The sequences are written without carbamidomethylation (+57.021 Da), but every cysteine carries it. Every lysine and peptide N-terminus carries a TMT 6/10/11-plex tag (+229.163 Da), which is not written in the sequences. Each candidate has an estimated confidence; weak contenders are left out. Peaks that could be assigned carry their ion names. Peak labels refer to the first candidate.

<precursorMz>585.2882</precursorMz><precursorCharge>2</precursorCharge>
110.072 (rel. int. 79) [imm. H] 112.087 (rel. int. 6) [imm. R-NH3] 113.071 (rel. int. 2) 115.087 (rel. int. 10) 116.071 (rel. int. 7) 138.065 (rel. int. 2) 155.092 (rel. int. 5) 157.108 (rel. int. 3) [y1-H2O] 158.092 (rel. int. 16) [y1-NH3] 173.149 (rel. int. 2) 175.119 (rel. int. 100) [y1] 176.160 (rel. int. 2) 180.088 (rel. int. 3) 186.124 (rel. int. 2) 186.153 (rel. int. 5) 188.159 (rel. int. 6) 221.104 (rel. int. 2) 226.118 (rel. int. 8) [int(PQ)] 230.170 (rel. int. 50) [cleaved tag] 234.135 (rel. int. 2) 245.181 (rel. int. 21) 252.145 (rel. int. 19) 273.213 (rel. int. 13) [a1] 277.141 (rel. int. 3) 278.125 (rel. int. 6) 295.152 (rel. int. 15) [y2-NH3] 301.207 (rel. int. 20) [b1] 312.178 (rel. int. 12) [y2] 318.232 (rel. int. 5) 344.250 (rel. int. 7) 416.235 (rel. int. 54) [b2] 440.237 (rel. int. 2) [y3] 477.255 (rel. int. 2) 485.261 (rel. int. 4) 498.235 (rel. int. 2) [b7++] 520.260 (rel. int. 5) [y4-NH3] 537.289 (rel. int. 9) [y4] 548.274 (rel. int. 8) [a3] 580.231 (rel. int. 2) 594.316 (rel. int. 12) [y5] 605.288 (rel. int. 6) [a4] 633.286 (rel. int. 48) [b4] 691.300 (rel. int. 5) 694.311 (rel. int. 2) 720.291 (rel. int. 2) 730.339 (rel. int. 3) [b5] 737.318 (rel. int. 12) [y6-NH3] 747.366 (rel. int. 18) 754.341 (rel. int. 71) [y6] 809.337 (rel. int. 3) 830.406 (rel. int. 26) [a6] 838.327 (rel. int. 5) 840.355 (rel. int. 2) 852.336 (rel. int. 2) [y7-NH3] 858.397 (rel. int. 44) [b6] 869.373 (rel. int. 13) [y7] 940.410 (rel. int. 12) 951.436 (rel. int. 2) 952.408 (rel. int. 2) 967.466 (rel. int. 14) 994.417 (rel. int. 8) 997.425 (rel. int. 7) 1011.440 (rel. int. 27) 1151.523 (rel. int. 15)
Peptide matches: {"ADCGPQHR": 0.99}
Elemental formula: C44[13C]4H77N16[15N]O15S
Monoisotopic mass: 1168.5610 Da
Precursor mass error: +0.7 ppm
Share of listed intensity explained: 72%
Backbone bonds with an ion: 7 of 7
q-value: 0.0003
Stretches of unproven order: none

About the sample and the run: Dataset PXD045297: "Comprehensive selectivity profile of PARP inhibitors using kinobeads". Species of origin: Homo sapiens. Sample conditions: material: lysate mix of HEK293, K-562, HepG2 cells and placenta; method: kinobeads pull-down, TMT labelled. The peptides result from digestion with trypsin.